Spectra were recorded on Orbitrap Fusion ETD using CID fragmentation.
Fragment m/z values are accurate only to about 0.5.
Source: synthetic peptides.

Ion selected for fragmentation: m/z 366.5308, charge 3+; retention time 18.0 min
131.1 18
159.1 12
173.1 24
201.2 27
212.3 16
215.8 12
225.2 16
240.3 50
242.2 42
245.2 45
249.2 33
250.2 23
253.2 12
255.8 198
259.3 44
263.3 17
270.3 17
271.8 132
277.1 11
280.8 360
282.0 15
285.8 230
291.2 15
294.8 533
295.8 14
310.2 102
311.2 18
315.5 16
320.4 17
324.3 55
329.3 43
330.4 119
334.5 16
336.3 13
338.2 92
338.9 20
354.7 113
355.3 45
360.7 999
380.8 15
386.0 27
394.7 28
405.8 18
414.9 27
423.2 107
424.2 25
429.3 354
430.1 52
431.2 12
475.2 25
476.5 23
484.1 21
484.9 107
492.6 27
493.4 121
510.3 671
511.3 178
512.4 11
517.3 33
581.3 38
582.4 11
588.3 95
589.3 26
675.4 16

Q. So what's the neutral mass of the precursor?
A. Taking the proton mass 1.00728 off the m/z and then multiplying by 3 gives 1096.571 Da.

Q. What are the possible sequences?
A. LRC[Carbamidomethyl]SASLYK (confident, 99%)

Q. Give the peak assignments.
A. 360.7 -> precursor-H2O 3+; 510.3 -> y4; 294.8 -> b5 2+; 285.8 -> b5-H2O 2+; 255.8 -> y4 2+; 511.3 -> y4 iso1; 423.2 -> y3; 310.2 -> y2; 588.3 -> b5; 338.2 -> b6 2+; 259.3 -> b4 2+; 242.2 -> a2; 581.3 -> y5; 517.3 -> b4; 394.7 -> b7 2+; 414.9 -> y7 2+; 589.3 -> b5 iso1; 424.2 -> y3 iso1; 476.5 -> b8 2+; 582.4 -> y5 iso1